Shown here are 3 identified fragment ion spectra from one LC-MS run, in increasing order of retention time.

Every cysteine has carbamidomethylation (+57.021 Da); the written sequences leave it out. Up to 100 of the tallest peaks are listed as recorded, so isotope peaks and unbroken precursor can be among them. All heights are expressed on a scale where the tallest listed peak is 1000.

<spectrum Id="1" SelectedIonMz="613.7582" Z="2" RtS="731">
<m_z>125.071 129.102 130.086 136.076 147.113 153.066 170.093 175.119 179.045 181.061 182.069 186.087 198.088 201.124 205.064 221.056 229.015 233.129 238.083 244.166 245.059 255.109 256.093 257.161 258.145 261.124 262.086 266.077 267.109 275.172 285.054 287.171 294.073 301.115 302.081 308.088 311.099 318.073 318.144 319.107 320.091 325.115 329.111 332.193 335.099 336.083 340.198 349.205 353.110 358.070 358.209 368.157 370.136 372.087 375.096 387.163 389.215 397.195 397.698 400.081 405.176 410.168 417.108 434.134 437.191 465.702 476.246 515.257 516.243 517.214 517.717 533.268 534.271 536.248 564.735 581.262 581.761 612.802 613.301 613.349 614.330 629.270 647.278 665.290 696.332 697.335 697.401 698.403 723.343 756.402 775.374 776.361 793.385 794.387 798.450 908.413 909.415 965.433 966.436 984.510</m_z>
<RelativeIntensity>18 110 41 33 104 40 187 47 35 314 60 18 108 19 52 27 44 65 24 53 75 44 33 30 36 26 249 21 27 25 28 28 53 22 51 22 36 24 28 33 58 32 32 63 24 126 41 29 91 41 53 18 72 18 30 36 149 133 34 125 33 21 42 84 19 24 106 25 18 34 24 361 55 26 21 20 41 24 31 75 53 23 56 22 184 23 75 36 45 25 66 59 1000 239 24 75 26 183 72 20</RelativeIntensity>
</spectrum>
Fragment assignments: 129.102 y1-H2O, 130.086 y1-NH3, 136.076 imm. Y, 147.113 y1, 186.087 int GQ, 198.088 b2-CH4SO, 205.064 int M[Oxidation]G, 233.129 int PY-CO, 245.059 b2-NH3, 255.109 b3-CH4SO, 257.161 y2-H2O, 258.145 y2-NH3, 261.124 int PY, 262.086 b2, 275.172 y2, 302.081 b3-NH3, 318.144 int PYG, 319.107 b3, 320.091 int M[Oxidation]GD, 332.193 y3, 370.136 b4-CH4SO, 389.215 y4, 397.195 y8 2+, 397.698 y8 2+ M+1, 405.176 int PYGS, 417.108 b4-NH3, 434.134 b4, 476.246 y5, 515.257 y6-H2O, 516.243 y6-NH3, 533.268 y6, 534.271 y6 M+1, 581.761 precursor-CH4SO 2+, 696.332 y7, 697.335 y7 M+1, 775.374 y8-H2O, 776.361 y8-NH3, 793.385 y8, 794.387 y8 M+1, 908.413 y9, 909.415 y9 M+1, 965.433 y10, 966.436 y10 M+1
Top hit: NM[Oxidation]GDPYGSGGQK (near certain)
PTMs: oxidation on M2; Chemical formula: C49H75N15O20S; Calculated mass: 1225.5034 Da; Precursor neutral mass: 1225.502 Da; Residues the ladder does not order: N1-M2

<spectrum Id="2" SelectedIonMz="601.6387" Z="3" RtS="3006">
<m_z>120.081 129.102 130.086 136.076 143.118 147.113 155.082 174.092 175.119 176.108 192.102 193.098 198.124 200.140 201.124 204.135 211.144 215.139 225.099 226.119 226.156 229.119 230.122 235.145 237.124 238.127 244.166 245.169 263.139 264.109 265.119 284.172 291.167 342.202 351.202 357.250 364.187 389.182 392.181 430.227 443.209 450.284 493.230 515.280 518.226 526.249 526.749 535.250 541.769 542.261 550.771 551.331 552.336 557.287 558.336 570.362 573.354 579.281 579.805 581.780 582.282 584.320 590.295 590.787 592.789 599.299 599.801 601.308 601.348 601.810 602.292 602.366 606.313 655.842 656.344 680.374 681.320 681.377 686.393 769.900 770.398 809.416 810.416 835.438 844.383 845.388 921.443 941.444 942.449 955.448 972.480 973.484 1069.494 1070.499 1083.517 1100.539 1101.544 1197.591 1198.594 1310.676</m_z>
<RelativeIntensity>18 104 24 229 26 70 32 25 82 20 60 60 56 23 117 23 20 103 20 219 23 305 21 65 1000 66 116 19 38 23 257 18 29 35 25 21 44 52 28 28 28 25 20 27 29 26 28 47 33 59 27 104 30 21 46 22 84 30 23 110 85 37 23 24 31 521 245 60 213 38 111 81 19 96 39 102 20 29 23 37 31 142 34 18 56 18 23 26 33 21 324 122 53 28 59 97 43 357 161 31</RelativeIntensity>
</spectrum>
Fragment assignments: 120.081 imm. F, 129.102 y1-H2O, 130.086 y1-NH3, 136.076 imm. Y, 147.113 y1, 198.124 int PQ-CO, 201.124 int VE-CO, 211.144 int LP, 226.119 int PQ, 229.119 int VE, 230.122 int VE M+1, 235.145 int YV-CO, 237.124 a2, 238.127 a2 M+1, 263.139 int YV, 265.119 b2, 342.202 int VEL, 364.187 b3, 389.182 int PQY, 392.181 int YVE, 450.284 y3, 493.230 b4, 518.226 int PQYE, 541.769 y8-H2O 2+, 542.261 y8-NH3 2+, 550.771 y8 2+, 551.331 y4, 552.336 y4 M+1, 590.295 y9-H2O 2+, 590.787 y9-NH3 2+, 599.299 y9 2+, 599.801 y9 2+ M+1, 606.313 b5, 655.842 y10 2+, 656.344 y10 2+ M+1, 680.374 y5, 681.377 y5 M+1, 769.900 y12 2+, 770.398 y12 2+ M+1, 809.416 y6, 810.416 y6 M+1, 955.448 y7-NH3, 972.480 y7, 973.484 y7 M+1, 1083.517 y8-NH3, 1100.539 y8, 1101.544 y8 M+1, 1197.591 y9, 1198.594 y9 M+1, 1310.676 y10
Top hit: TYVELPQYEETFRK (near certain)
PTMs: none; Chemical formula: C83H123N19O26; Calculated mass: 1801.8887 Da; Precursor neutral mass: 1801.894 Da; Residues the ladder does not order: T1-Y2, F12-R13

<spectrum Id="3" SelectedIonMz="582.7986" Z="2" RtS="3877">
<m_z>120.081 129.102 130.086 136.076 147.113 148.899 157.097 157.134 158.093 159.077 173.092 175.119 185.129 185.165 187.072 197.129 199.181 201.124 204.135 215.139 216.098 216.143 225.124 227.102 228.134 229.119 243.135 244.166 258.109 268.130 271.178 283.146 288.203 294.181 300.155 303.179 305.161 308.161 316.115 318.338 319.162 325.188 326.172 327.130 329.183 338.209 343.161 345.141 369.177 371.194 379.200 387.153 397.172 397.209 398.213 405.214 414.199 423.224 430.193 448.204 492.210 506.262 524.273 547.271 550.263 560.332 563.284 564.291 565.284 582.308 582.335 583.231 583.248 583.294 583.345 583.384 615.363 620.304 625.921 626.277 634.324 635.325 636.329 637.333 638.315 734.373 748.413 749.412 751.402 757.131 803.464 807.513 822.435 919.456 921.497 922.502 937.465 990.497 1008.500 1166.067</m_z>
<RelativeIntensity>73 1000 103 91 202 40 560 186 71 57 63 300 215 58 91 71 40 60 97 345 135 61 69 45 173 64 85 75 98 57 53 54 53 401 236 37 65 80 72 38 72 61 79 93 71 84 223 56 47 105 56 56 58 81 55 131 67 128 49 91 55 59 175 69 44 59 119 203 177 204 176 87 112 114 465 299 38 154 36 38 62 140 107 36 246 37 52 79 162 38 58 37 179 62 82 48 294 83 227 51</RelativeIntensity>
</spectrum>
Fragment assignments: 120.081 imm. F, 129.102 a1, 130.086 y1-NH3, 147.113 y1, 157.097 b1, 157.134 int AI-CO, 159.077 int AD-CO, 185.129 int AI, 187.072 int AD, 216.098 int NT, 228.134 b2, 258.109 int ADA, 294.181 y2, 300.155 int DAI, 327.130 int NTE-H2O, 329.183 int INT, 343.161 b3, 345.141 int NTE, 371.194 int ADAI, 405.214 y3-H2O, 414.199 b4, 423.224 y3, 492.210 int NTEF, 506.262 y4-H2O, 524.273 y4, 620.304 y5-H2O, 638.315 y5, 734.373 y6-NH3, 751.402 y6, 822.435 y7, 919.456 y8-H2O, 937.465 y8, 990.497 y9-H2O, 1008.500 y9
Top hit: [Carbamyl]-LADAINTEFK (near certain)
PTMs: carbamylation on the N-terminus; Chemical formula: C51H81N13O18; Calculated mass: 1163.5823 Da; Precursor neutral mass: 1163.583 Da; Residues the ladder does not order: none

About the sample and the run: This sample is of Homo sapiens origin. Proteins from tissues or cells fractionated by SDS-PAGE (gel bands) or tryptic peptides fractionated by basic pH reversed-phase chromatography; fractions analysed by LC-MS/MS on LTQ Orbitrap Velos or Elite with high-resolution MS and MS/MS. Sample conditions: clinical group: histologically normal; time: adult; material: CD4+ T cells; extract: basic reversed-phase peptide fractionation; method: basic reversed-phase fractionation, LTQ Orbitrap Elite; fraction: 06. Note that fragmentation was by HCD.